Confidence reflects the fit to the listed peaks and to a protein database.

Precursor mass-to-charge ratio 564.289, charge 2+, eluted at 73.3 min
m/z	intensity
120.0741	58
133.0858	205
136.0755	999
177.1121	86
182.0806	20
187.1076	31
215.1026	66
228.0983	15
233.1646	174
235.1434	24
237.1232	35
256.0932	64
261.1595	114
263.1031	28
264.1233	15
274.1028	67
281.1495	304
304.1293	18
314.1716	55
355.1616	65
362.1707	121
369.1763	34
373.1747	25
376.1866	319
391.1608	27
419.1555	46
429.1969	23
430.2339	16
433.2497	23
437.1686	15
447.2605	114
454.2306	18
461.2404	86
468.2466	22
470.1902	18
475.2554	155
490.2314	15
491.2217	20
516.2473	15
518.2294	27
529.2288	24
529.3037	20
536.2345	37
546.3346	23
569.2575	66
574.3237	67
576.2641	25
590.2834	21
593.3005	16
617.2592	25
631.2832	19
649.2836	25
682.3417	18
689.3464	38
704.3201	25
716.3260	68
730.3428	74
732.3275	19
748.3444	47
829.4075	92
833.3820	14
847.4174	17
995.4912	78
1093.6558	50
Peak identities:
Imm-Y 136.0755
int DV-CO 187.1076
int DV 215.1026
a2 233.1646
int DGT-H2O 256.0932
b2 261.1595
int FD 263.1031
int DGT 274.1028
y2 281.1495
int DVV 314.1716
int FDV 362.1707
int VDGT 373.1747
b3 376.1866
int DVVD 429.1969
int DGTY 437.1686
a4 447.2605
int FDVV 461.2404
b4 475.2554
y5-H2O 536.2345
b5 574.3237
b6 689.3464
b8-H2O 829.4075
b8 847.4174
Likeliest peptide: IFDVVDGTYV
Estimated probability: 99%
PTMs: none | Bond coverage: 6 of 9 | Source protein: Spatacsin (SPG11, Q96JI7) | Residues: 224-233 | Organism: Homo sapiens | Neutral mass: 1126.563 Da | Residues whose order the peaks leave open: I1-F2, G7-T8, Y9-V10

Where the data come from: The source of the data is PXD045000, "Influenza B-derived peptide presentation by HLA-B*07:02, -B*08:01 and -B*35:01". Origin (species): Homo sapiens. The sample: strain: C1R.B*35:01; material: B-lymphoblastoid cells; genotype: transfected with HLA-B*35:01; treatment: uninfected; extract: HLA class I peptides immunopurified with W6/32 antibody; fraction: pool 6. Protease: none. Measurements were performed with Q Exactive as the instrument.